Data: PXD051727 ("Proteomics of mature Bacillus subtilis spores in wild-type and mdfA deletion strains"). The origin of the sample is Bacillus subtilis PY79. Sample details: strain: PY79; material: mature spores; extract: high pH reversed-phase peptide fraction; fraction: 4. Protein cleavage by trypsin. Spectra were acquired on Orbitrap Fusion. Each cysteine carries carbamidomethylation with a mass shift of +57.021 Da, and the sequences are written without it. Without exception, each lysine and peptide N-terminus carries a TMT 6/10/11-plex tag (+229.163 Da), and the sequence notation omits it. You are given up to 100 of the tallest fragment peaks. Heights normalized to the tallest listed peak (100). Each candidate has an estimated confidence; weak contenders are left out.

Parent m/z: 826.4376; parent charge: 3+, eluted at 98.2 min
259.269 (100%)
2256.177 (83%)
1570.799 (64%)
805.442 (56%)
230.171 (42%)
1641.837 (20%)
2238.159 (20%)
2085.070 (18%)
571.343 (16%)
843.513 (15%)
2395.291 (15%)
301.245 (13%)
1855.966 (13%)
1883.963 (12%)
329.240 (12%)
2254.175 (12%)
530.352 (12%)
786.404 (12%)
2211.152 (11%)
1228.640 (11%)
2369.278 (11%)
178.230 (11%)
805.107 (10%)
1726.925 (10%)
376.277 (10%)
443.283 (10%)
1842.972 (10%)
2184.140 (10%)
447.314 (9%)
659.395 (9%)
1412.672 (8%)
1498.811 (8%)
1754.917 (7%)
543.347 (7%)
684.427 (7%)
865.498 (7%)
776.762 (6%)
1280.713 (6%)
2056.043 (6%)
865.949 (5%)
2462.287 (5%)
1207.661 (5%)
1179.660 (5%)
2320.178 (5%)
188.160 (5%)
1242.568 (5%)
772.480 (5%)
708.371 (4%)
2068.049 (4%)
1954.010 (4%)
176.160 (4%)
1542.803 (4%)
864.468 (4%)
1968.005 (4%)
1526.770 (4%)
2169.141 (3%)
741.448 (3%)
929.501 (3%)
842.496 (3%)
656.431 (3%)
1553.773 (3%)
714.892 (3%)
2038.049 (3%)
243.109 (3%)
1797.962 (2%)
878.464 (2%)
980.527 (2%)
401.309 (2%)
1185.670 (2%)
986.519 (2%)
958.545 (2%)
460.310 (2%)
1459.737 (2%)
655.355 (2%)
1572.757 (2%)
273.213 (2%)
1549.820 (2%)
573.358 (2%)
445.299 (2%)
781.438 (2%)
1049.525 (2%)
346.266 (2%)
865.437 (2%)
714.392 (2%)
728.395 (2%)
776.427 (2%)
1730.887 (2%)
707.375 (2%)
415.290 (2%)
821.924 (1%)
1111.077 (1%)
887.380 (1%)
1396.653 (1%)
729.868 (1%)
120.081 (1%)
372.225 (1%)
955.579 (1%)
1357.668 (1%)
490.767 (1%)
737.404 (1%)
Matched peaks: 376.277 y1, 447.314 y2, 329.240 b1, 443.283 b2, 571.343 b3, 684.427 b4, 741.448 b5, 842.496 b6, 955.579 b7, 1207.661 b9, 1570.799 b12, 1641.837 b13, 1754.917 b14, 1883.963 b15, 530.352 y3-CH4SO, 659.395 y4-CH4SO, 772.480 y5-CH4SO, 843.513 y6-CH4SO, 958.545 y7-CH4SO, 1842.972 y15-CH4SO, 2085.070 y17-CH4SO, 1553.773 b12-NH3, 2038.049 b17-CH4SO, 301.245 a1, 415.290 a2, 543.347 a3, 656.431 a4, 1179.660 a9, 1542.803 a12, 1726.925 a14, 1855.966 a15, 805.107 p-CH4SO^3+, 120.081 immonium F, 230.171 intact tag
Proposed peptide: VNQIGTLTETFDAIEM[Oxidation]AK and a sodium ion in place of a proton (+21.982 Da), position not fixed by the fragments (0.90)
Source protein: Enolase (eno, P37869) | Protein's organism: Bacillus subtilis